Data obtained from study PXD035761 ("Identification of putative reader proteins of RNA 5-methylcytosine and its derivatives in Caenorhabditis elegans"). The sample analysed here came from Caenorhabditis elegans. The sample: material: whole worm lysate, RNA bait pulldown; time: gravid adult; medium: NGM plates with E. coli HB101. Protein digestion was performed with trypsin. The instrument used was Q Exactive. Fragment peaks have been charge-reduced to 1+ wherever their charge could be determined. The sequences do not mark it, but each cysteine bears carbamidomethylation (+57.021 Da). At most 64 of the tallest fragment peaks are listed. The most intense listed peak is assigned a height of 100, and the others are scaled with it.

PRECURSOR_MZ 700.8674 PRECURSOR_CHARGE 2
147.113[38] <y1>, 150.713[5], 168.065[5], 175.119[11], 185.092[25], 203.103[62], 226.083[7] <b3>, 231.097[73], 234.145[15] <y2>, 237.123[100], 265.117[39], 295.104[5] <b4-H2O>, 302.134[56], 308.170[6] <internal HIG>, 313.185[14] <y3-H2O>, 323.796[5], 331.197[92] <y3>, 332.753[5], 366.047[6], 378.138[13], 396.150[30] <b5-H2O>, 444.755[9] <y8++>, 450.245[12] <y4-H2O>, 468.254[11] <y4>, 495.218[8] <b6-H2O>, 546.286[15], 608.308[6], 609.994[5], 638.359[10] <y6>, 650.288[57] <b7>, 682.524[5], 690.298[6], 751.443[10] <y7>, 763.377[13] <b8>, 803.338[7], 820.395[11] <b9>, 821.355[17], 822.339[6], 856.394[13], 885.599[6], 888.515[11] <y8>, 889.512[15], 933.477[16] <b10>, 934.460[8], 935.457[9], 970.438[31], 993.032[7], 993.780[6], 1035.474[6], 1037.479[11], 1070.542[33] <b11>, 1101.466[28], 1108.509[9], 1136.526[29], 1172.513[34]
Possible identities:
1) AN(-nh3)GSTVHIGIHPSK (prob. 0.70)
2) something unlisted (prob. 0.30)
Precursor neutral mass: 1399.720 Da